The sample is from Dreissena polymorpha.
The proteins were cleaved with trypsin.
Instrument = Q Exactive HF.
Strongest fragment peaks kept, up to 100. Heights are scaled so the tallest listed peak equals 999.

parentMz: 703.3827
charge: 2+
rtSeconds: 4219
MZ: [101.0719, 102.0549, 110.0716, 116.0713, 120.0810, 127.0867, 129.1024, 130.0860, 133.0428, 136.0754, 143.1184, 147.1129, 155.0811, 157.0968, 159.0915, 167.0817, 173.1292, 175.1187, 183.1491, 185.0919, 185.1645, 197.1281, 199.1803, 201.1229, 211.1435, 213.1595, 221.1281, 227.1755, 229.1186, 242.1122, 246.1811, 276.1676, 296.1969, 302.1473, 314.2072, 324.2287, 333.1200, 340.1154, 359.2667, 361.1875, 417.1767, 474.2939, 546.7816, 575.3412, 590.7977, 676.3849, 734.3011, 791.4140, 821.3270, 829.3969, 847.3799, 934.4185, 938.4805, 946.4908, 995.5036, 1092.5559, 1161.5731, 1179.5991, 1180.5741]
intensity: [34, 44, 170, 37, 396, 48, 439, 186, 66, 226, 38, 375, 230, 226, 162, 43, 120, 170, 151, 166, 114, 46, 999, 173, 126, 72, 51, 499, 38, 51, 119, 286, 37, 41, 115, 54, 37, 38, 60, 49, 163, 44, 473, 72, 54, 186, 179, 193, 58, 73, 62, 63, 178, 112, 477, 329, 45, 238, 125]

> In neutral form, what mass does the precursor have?
1404.751 Da, where the mass equals 2 times (m/z − 1.00728).

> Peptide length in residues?
13 amino acid residues.

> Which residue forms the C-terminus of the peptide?
That is lysine (K).

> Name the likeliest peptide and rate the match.
LISPGFDTTDIVK (confidence 99%)

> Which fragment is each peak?
a2	199.18
b2	227.18
y9	995.50
y10++	546.78
y1-H2O	129.10
Imm-F	120.08
y1	147.11
y10	1092.56
y11	1179.60
int PG	155.08
int SP-CO	157.10
y7	791.41
y6	676.38
y1-NH3	130.09
y8	938.48
int IS	201.12
int SP	185.09
int PGFD	417.18
int IS-CO	173.13
y2	246.18
b3	314.21
int IV-CO	185.16
y5	575.34
int IV	213.16
y3	359.27
int SPG	242.11
int PG-CO	127.09
y11-H2O	1161.57
y4	474.29
int SP-H2O	167.08
int PGF	302.15
int DI	229.12
b3-H2O	296.20